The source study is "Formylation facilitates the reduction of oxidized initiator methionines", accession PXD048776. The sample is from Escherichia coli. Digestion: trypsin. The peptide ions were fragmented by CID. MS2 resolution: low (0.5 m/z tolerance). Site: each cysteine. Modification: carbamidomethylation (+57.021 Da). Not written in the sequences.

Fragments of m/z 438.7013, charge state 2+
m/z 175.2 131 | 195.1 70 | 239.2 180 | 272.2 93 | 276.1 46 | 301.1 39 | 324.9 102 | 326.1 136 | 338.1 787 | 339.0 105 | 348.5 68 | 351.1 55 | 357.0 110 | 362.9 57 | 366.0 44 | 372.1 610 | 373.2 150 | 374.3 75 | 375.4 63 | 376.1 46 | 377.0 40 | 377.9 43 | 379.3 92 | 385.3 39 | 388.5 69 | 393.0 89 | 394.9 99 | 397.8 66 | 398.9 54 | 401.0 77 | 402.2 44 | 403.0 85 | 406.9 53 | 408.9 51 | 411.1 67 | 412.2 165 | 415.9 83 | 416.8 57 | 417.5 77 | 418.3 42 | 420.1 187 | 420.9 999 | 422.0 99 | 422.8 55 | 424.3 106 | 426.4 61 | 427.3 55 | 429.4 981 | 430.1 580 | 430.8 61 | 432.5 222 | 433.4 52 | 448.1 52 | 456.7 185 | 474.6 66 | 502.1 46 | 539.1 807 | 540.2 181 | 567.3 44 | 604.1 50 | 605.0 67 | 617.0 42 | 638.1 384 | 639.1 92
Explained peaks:
mz,ion
175.2,y1 +R
338.1,y2 +Y
567.3,y4 +ND
638.1,y5 +A
239.2,b2 +TH
424.3,b4 +AN
539.1,b5 +D
429.4,p-H2O 2+
540.2,b5 iso1
639.1,y5 iso1
Match: THANDYR
Posterior probability: 98%
Not ruled out: -
PTMs: none | Molecular formula: C36H53N13O13 | From protein: L-seryl-tRNA(Sec) selenium transferase (selA, P0A822) | Position in protein: 206-212 | Observed mass: 875.388 Da